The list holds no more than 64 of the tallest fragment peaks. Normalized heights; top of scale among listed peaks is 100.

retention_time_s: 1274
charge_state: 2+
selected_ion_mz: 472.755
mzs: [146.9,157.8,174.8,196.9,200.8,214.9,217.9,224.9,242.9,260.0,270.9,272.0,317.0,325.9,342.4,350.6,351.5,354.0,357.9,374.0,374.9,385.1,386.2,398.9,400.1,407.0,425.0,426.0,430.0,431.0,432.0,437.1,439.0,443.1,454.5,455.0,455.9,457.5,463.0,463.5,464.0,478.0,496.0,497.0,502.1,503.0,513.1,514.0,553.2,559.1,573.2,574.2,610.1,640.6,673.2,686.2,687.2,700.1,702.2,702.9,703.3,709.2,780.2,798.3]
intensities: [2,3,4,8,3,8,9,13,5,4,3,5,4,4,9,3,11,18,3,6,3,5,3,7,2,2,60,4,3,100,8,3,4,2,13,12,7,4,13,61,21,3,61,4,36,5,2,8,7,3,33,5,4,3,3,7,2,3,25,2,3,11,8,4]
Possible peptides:
- EIEAAGGVAK	99%
Molecular formula: C40H69N11O15
Theoretical neutral mass: 943.4975 Da
Bonds covered: 8 of 9
Precursor neutral mass: 943.495 Da
Residues whose order the peaks leave open: E1-I2
Peak annotations:
- 146.9: y1
- 217.9: y2
- 317.0: y3
- 374.0: y4
- 431.0: y5
- 502.1: y6
- 573.2: y7
- 702.2: y8
- 351.5: y8^2
- 443.1: b4
- 514.0: b5
- 224.9: b2-H2O
- 354.0: b3-H2O
- 425.0: b4-H2O
- 496.0: b5-H2O
- 553.2: b6-H2O
- 610.1: b7-H2O
- 709.2: b8-H2O
- 780.2: b9-H2O
- 463.5: parent-H2O^2
- 426.0: b4-H2O M+1
- 432.0: y5 M+1
- 497.0: b5-H2O M+1
- 503.0: y6 M+1
- 574.2: y7 M+1

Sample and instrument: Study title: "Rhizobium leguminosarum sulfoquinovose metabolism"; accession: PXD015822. Organism(s): Rhizobium cf. leguminosarum. Proteolysis: trypsin. Fragmentation was carried out by CID, with LTQ Orbitrap Elite as the instrument. Fragments were measured at unit resolution, so match them within 0.5 m/z.